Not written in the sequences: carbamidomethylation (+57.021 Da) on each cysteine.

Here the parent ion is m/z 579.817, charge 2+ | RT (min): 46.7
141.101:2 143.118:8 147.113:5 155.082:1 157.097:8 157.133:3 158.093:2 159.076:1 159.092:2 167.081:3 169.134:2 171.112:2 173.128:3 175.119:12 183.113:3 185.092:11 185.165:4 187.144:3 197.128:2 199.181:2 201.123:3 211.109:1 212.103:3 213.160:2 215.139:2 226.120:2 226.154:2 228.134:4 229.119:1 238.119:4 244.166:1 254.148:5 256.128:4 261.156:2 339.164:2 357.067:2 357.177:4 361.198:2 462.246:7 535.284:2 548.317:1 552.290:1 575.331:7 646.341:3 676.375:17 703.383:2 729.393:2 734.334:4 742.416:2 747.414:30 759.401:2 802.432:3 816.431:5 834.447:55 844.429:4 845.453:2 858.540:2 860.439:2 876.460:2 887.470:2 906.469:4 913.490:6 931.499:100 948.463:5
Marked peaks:
- y1, 175.119
- y2, 361.198
- y3, 462.246
- y4, 575.331
- y5, 676.375
- y6, 747.414
- y7, 834.447
- y8, 931.499
- b3, 228.134
- y1-NH3, 158.093
- y7-H2O, 816.431
- y8-H2O, 913.490
- int. GV, 157.097
- int. SA, 159.076
- int. PS-H2O, 167.081
- int. VP-CO, 169.134
- int. PS, 185.092
- int. TI-CO, 187.144
- int. VP, 197.128
- int. TI, 215.139
- int. PSA-H2O, 238.119
- int. GVP, 254.148
- int. PSA, 256.128
- int. PSAT, 357.177
- imm. W, 159.092
Suggested sequence: AGVPSATITWR [very high, 99%]
Elemental formula: C52H83N15O15 | Monoisotopic mass: 1157.6193 Da | Matched intensity: 75% | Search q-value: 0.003 | Protein: Basement membrane-specific heparan sulfate proteoglycan core protein (HSPG2, P98160) | Residues: 1980-1990 | Taxon: Homo sapiens | Specificity: one end was not made by the enzyme

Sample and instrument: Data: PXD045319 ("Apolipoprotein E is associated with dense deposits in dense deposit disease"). The sample under study is from Homo sapiens. The sample: material: laser-microdissected glomeruli (FFPE kidney biopsy); clinical group: dense deposit disease. Proteins were subjected to digestion with trypsin.